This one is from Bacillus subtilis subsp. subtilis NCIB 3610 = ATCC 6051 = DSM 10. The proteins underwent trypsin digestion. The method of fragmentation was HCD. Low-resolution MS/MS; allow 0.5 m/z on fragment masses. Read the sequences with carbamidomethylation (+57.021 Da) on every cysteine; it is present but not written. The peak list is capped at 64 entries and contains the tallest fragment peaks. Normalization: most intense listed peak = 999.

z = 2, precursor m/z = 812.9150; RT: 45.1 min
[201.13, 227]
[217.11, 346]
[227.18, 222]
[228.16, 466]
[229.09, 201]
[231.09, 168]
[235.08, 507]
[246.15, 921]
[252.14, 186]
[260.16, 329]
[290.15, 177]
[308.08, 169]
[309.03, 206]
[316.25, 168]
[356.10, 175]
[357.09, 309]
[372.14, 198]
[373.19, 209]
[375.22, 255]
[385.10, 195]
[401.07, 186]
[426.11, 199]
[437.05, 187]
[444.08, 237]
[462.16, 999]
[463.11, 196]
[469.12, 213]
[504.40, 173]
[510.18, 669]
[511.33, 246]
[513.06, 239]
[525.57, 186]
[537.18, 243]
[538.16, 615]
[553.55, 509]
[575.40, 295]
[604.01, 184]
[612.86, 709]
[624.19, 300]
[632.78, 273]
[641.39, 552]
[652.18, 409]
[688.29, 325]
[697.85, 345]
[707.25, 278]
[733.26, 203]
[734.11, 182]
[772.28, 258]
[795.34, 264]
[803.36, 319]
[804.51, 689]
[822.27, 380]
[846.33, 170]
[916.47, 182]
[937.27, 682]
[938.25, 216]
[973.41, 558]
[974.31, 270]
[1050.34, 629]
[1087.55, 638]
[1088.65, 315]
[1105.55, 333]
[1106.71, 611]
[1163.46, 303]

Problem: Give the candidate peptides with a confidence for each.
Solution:
#1 DDIGHNGLDLISEVK	0.99

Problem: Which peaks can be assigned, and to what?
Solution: 246.15 y2; 375.22 y3; 462.16 y4; 575.40 y5; 688.29 y6; 803.36 y7; 916.47 y8; 973.41 y9; 1087.55 y10; 612.86 y11 2+; 641.39 y12 2+; 697.85 y13 2+; 231.09 b2; 401.07 b4; 538.16 b5; 652.18 b6; 822.27 b8; 937.27 b9; 469.12 b9 2+; 1050.34 b10; 1163.46 b11; 228.16 y2-H2O; 444.08 y4-H2O; 510.18 a5; 624.19 a6; 463.11 y4 M+1; 938.25 b9 M+1; 974.31 y9 M+1; 1088.65 y10 M+1

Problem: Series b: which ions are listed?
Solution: b2, b4, b5, b6, b8, b9, b10 and b11.

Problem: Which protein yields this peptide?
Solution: Transaldolase (tal, P19669), residues 135 to 149.

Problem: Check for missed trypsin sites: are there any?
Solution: No.

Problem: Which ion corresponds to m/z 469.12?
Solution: m/z 469.12, ion b9 2+, the first 9 residues (DDIGHNGLD), charge 2+.